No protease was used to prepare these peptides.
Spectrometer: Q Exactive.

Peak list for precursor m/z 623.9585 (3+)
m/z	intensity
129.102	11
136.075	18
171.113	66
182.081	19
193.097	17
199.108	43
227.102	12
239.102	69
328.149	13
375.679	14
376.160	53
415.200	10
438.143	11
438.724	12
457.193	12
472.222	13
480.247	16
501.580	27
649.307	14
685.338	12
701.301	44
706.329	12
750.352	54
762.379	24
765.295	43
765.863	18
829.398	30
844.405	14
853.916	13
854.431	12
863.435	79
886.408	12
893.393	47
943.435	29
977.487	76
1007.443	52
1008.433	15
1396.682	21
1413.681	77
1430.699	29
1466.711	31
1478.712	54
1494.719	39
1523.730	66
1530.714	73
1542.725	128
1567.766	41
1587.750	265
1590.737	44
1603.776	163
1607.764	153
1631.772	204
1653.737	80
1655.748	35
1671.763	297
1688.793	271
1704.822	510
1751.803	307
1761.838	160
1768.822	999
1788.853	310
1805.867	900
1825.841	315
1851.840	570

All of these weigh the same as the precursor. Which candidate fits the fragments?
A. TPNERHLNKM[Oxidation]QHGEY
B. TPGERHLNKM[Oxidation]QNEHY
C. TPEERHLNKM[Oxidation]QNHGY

Answer: C (TPEERHLNKM[Oxidation]QNHGY).

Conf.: almost certain, 99%
Fragment matches:
1768.822  y14
1704.822  y14-CH4SO
1751.803  y14-NH3
1671.763  y13
1688.793  b14
1631.772  b13
1603.776  a13
1607.764  y13-CH4SO
1542.725  y12
1653.737  y13-H2O
863.435  b7
1413.681  y11
977.487  b8
239.102  y2
171.113  a2
750.352  b6
376.160  y3
1007.443  y8
893.393  y7
701.301  y6-CH4SO
765.295  y6
199.108  b2
1567.766  b13-CH4SO
1494.719  b12
1466.711  a12
829.398  y7-CH4SO
943.435  y8-CH4SO
182.081  y1
136.075  immonium Y
649.307  int. PEERH
375.679  b6++
328.149  b3
227.102  int. PE
457.193  b4